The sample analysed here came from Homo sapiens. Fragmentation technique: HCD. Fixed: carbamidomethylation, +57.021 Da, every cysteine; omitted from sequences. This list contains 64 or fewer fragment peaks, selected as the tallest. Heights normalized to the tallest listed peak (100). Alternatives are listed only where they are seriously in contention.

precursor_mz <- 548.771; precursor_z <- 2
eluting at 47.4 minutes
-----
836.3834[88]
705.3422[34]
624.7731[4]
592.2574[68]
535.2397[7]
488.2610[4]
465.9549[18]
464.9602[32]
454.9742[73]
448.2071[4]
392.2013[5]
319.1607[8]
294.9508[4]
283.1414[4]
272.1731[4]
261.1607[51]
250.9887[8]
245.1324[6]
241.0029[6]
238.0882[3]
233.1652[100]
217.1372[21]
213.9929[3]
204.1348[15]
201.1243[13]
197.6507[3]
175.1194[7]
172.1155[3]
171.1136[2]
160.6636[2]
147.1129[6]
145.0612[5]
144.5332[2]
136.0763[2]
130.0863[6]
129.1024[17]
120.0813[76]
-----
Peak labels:
| m/z | ion |
|---|---|
| 147.11 | y1 |
| 204.13 | y2 |
| 319.16 | y3 |
| 448.21 | y4 |
| 535.24 | y5 |
| 592.26 | y6 |
| 705.34 | y7 |
| 836.38 | y8 |
| 261.16 | b2 |
| 392.20 | b3 |
| 129.10 | y1-H2O |
| 130.09 | y1-NH3 |
| 233.17 | a2 |
| 145.06 | internal GS |
| 171.11 | internal IG |
| 217.14 | internal IM-CO |
| 245.13 | internal IM |
| 120.08 | imm(F) |
Best match: FIMIGSEDGK - confident
PTMs: none
Formula: C48H77N11O16S
Share of listed intensity explained: 72%
Cleavages seen: 8 of 9
From protein: WD repeat-containing protein 82 (WDR82, Q6UXN9)
Location: 253-262
Organism: Homo sapiens
Order not fixed by the main ion series: F1-I2